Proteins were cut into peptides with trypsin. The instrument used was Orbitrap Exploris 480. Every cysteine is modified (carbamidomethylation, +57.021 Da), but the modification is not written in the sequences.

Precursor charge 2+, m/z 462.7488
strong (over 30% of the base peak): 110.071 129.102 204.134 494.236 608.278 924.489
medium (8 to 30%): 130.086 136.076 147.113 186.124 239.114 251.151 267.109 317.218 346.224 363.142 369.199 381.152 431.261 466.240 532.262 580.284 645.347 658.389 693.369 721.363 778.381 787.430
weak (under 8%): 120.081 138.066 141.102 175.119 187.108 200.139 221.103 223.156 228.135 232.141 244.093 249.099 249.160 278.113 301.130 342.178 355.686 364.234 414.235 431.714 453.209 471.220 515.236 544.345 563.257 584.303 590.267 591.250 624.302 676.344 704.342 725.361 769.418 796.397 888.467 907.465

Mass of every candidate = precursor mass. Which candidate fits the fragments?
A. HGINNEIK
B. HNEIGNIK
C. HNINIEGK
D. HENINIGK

Choice D, HENINIGK.

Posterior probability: 99%
Ions assigned: [(110.071, "immonium H"), (129.102, "y(1)-H2O"), (130.086, "y(1)-NH3"), (147.113, "y(1)"), (186.124, "y(2)-H2O"), (187.108, "y(2)-NH3"), (200.139, "internal-NI-CO"), (204.134, "y(2)"), (228.135, "internal-NI"), (239.114, "a(2)"), (244.093, "internal-EN"), (249.099, "b(2)-H2O"), (267.109, "b(2)"), (317.218, "y(3)"), (342.178, "internal-NIN"), (363.142, "b(3)-H2O"), (381.152, "b(3)"), (414.235, "y(4)-NH3"), (431.261, "y(4)"), (466.240, "a(4)"), (471.220, "internal-ENIN"), (494.236, "b(4)"), (544.345, "y(5)"), (580.284, "a(5)"), (590.267, "b(5)-H2O"), (591.250, "b(5)-NH3"), (608.278, "b(5)"), (658.389, "y(6)"), (693.369, "a(6)"), (704.342, "b(6)-NH3"), (721.363, "b(6)"), (769.418, "y(7)-H2O"), (778.381, "b(7)"), (787.430, "y(7)"), (924.489, "prec")]